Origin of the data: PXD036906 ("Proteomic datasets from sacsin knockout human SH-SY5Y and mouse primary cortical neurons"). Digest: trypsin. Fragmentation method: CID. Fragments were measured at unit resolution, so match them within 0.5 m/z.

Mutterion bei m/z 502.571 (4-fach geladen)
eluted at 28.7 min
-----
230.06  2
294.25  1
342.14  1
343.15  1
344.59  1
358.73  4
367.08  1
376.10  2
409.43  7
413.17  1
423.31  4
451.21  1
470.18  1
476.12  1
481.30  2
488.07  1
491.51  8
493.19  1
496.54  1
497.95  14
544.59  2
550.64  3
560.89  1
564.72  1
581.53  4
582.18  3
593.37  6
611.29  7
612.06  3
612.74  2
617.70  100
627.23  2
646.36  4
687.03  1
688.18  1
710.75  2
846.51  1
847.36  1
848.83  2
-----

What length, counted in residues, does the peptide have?
10 residues in total.

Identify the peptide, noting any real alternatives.
* [+229.1629]-K[+229.1629]EEGTGTLK[+229.1629]K[+229.1629], probability 99%

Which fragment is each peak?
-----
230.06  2 [?]
294.25  1 [?]
342.14  1 [?]
343.15  1 [?]
344.59  1 [?]
358.73  4 [b2²⁺]
367.08  1 [?]
376.10  2 [?]
409.43  7 [?]
413.17  1 [?]
423.31  4 [b3²⁺]
451.21  1 [?]
470.18  1 [?]
476.12  1 [?]
481.30  2 [?]
488.07  1 [?]
491.51  8 [?]
493.19  1 [?]
496.54  1 [?]
497.95  14 [parent-H2O⁴⁺]
544.59  2 [?]
550.64  3 [?]
560.89  1 [?]
564.72  1 [?]
581.53  4 [b7²⁺]
582.18  3 [y7²⁺]
593.37  6 [?]
611.29  7 [?]
612.06  3 [?]
612.74  2 [?]
617.70  100 [?]
627.23  2 [?]
646.36  4 [y8²⁺]
687.03  1 [?]
688.18  1 [?]
710.75  2 [?]
846.51  1 [?]
847.36  1 [?]
848.83  2 [?]
-----